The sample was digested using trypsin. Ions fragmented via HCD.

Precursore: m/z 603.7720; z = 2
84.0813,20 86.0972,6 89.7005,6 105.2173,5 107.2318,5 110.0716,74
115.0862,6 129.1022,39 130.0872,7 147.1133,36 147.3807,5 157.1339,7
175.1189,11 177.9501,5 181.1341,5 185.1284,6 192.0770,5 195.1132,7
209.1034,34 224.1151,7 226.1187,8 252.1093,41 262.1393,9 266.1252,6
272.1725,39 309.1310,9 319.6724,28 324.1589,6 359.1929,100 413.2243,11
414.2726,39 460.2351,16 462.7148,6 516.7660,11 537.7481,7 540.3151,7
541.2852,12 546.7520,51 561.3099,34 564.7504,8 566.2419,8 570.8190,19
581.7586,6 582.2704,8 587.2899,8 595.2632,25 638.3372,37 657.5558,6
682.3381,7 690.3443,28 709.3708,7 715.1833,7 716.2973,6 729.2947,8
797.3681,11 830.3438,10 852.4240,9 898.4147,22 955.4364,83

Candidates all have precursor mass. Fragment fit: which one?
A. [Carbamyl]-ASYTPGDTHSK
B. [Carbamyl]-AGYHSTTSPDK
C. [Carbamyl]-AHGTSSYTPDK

C, [Carbamyl]-AHGTSSYTPDK. Matched b and y ions: 3 for A, 4 for B and 9 for C.

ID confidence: 0.99
Peak annotations: 84.0813: immonium K-NH3 | 110.0716: immonium H | 129.1022: y_1-H2O | 130.0872: y_1-NH3 | 147.1133: y_1 | 224.1151: a_2 | 252.1093: b_2 | 262.1393: y_2 | 309.1310: b_3 | 359.1929: y_3 | 537.7481: y_10-H2O^2+ | 546.7520: y_10^2+ | 595.2632: parent-NH3^2+ | 729.2947: b_7-H2O | 797.3681: y_7 | 830.3438: b_8-H2O | 898.4147: y_8 | 955.4364: y_9